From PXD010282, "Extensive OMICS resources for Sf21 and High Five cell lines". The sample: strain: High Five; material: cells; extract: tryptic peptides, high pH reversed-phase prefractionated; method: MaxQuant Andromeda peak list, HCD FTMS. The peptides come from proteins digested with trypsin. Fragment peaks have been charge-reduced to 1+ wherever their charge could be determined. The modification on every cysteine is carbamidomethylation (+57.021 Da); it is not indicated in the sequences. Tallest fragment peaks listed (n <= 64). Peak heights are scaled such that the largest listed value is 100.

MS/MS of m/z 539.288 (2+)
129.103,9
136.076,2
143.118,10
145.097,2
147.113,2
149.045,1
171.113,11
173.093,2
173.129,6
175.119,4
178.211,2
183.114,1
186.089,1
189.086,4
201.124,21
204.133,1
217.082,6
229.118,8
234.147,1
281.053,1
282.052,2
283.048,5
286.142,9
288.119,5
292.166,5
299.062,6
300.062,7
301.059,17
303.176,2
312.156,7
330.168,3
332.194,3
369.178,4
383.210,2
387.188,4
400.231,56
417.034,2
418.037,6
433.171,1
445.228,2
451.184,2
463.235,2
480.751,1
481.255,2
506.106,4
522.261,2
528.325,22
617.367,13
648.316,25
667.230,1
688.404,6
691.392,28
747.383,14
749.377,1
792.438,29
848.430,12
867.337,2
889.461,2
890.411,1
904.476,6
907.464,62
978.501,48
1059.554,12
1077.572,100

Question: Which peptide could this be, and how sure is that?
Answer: VADTYKPAGR
Certainty: confident
Other possibilities: none in contention

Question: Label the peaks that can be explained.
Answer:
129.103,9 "none"
136.076,2 "Imm-Y"
143.118,10 "a2"
145.097,2 "none"
147.113,2 "none"
149.045,1 "none"
171.113,11 "b2"
173.093,2 "none"
173.129,6 "none"
175.119,4 "y1"
178.211,2 "none"
183.114,1 "none"
186.089,1 "none"
189.086,4 "internal-DT-CO"
201.124,21 "none"
204.133,1 "none"
217.082,6 "internal-DT"
229.118,8 "none"
234.147,1 "none"
281.053,1 "none"
282.052,2 "none"
283.048,5 "none"
286.142,9 "b3"
288.119,5 "internal-ADT"
292.166,5 "internal-YK"
299.062,6 "none"
300.062,7 "none"
301.059,17 "none"
303.176,2 "y3"
312.156,7 "none"
330.168,3 "none"
332.194,3 "none"
369.178,4 "b4-H2O"
383.210,2 "none"
387.188,4 "b4"
400.231,56 "y4"
417.034,2 "none"
418.037,6 "none"
433.171,1 "none"
445.228,2 "y8-H2O++"
451.184,2 "internal-ADTY"
463.235,2 "none"
480.751,1 "y9-H2O++"
481.255,2 "none"
506.106,4 "none"
522.261,2 "none"
528.325,22 "y5"
617.367,13 "none"
648.316,25 "none"
667.230,1 "none"
688.404,6 "none"
691.392,28 "y6"
747.383,14 "none"
749.377,1 "none"
792.438,29 "y7"
848.430,12 "none"
867.337,2 "none"
889.461,2 "y8-H2O"
890.411,1 "none"
904.476,6 "none"
907.464,62 "y8"
978.501,48 "y9"
1059.554,12 "none"
1077.572,100 "prec"

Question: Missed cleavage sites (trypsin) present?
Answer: No.

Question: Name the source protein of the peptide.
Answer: Fatty acid synthase (LOC113498344, A0A7E5W0P0, Trichoplusia ni), residues 2324 to 2333.